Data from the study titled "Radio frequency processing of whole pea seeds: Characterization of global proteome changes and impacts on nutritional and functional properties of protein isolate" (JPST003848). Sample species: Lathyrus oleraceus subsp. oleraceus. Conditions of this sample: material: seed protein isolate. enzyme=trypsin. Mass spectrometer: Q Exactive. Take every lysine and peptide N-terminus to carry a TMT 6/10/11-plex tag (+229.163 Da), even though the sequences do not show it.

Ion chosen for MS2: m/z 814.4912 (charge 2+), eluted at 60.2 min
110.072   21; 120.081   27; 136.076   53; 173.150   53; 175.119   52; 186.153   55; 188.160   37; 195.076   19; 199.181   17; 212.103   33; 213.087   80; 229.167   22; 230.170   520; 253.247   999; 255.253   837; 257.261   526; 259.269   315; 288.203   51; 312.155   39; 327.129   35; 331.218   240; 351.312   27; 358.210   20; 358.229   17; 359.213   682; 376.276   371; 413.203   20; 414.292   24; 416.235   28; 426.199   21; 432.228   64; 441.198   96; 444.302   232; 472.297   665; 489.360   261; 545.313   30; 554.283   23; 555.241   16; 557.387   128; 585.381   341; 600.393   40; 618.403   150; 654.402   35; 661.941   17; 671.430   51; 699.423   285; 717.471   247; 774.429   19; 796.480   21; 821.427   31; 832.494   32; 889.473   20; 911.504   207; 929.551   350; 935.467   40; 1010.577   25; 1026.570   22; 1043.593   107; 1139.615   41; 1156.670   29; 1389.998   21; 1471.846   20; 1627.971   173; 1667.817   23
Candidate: ELINPDVEIK, 99%
Monoisotopic mass: 1626.9598 Da
Explained intensity: 61%
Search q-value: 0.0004
From protein: UDP-glucuronate decarboxylase (KIW84_057832, A0A9D4X711)
Measured neutral mass: 1626.968 Da
Fragment assignments: y(1) (376.276), y(2) (489.360), y(3) (618.403), y(4) (717.471), y(5) (832.494), y(6) (929.551), y(7) (1043.593), y(8) (1156.670), b(1) (359.213), b(2) (472.297), b(3) (585.381), b(4) (699.423), b(5) (796.480), b(6) (911.504), b(7) (1010.577), b(8) (1139.615), y(3)-H2O (600.393), y(7)-NH3 (1026.570), a(1) (331.218), a(2) (444.302), a(3) (557.387), a(4) (671.430), parent (1627.971), int. NP (212.103), int. PD (213.087), int. PDV (312.155), int. NPD (327.129), int. NPDV (426.199), int. PDVE (441.198), int. PDVEI (554.283), whole tag (230.170)